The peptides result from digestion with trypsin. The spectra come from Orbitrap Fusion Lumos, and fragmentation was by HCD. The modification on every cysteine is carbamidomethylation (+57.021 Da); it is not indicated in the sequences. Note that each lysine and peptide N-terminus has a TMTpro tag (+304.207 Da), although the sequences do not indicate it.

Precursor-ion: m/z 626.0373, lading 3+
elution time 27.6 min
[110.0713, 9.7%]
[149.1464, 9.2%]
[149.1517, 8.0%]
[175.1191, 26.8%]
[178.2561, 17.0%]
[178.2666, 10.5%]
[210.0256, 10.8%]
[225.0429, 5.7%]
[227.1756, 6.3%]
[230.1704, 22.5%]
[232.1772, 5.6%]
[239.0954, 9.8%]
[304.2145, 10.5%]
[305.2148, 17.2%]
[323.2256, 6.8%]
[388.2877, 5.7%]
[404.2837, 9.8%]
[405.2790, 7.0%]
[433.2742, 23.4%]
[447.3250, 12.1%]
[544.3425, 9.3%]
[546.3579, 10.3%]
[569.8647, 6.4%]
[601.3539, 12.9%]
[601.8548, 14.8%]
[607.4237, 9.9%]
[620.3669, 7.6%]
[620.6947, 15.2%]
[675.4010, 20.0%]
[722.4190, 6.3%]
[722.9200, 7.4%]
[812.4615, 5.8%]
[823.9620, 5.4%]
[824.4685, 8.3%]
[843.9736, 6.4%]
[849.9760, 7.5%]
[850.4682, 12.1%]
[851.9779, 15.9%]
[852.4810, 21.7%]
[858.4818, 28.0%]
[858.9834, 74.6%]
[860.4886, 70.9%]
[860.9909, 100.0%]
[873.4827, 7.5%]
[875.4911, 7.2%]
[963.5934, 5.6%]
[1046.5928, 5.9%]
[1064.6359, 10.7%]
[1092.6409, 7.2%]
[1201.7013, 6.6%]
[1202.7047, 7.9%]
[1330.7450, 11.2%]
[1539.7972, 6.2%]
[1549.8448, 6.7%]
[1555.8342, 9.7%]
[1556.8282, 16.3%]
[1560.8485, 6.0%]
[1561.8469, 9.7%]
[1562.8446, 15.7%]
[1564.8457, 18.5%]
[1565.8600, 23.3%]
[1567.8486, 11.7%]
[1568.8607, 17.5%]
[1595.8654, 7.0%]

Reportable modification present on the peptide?
None.

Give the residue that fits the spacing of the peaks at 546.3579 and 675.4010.
A gap of 129.0431 fits glutamate (E), residue mass 129.0426.

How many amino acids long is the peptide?
A total of 10 residues.

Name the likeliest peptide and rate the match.
QIEHTLNEKR
P(correct): 0.99

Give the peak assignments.
y1 at 175.12, b1 at 433.27, b3 at 675.40, intact tag at 305.21, y7++ iso1 at 601.85, y7++ at 601.35, y8 at 1330.75, y6 at 1064.64, y2++ at 304.21, b2 at 546.36, y2 at 607.42, immonium H at 110.07, y7 iso1 at 1202.70, prec-NH3+++ at 620.37, y9++ iso1 at 722.92, a1 at 405.28, y7 at 1201.70, y9++ at 722.42, b4 at 812.46, y5 at 963.59

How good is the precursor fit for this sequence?
Calculated m/z: 626.0347; error: +4.1 ppm.

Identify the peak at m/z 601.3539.
That's y7++ at m/z 601.3539, in other words the last 7 residues (HTLNEKR), charge 2+.